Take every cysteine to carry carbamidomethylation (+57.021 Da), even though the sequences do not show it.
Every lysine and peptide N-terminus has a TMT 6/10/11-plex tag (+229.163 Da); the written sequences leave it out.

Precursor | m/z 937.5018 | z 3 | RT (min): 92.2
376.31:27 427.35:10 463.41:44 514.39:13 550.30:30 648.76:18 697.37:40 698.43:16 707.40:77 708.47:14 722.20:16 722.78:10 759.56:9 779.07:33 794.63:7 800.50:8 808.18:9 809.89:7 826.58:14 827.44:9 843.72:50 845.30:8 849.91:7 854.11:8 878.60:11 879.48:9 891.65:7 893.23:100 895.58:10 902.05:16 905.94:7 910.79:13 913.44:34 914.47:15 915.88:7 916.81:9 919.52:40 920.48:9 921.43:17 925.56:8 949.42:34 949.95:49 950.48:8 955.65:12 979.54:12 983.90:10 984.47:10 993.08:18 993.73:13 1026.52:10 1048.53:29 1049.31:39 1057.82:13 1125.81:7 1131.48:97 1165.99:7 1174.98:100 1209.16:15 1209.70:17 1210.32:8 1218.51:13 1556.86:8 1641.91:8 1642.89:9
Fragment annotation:
376.31: y1
463.41: y2
550.30: y3
648.76: b10²⁺
697.37: y4
698.43: y4 isotope
707.40: b4
708.47: b4 isotope
722.20: b11²⁺
779.07: b12²⁺
826.58: y5
827.44: y5 isotope
843.72: b13²⁺
849.91: y13²⁺
893.23: b14²⁺
913.44: y6
914.47: y6 isotope
949.95: b15²⁺
955.65: y15²⁺
993.08: b16²⁺
1026.52: y7
1048.53: b17-H2O²⁺
1057.82: b17²⁺
1131.48: b18²⁺
1174.98: b19²⁺
1209.16: b20-H2O²⁺
1218.51: b20²⁺
1556.86: b12
Top hit: GQEYPPPNLAFLEVLSEFSSK
Posterior probability: 99%
Close rivals: none close
Chemical formula: C125[13C]8H202N26[15N]2O38
Theoretical neutral mass: 2809.4944 Da
Mass error: -3.8 ppm
Explained intensity: 68%
Backbone bonds with an ion: 14 of 20
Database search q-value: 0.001
From protein: Cohesin subunit SA-1 (Stag1, Q9D3E6)
Organism: Mus musculus
Order not shown by the fragments: G1-Y4, P7-N8, L9-A10

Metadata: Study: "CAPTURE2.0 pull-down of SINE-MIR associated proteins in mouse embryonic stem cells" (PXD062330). Sample from Mus musculus. Recorded for this sample: strain: embryonic stem cells; material: cells; extract: CAPTURE2.0 biotin pull-down (biotinylated dCas9 with MIR-targeting sgRNAs). The protease used was trypsin. MS/MS on Orbitrap Eclipse, fragmentation by CID. Fragments were measured at unit resolution, so match them within 0.5 m/z.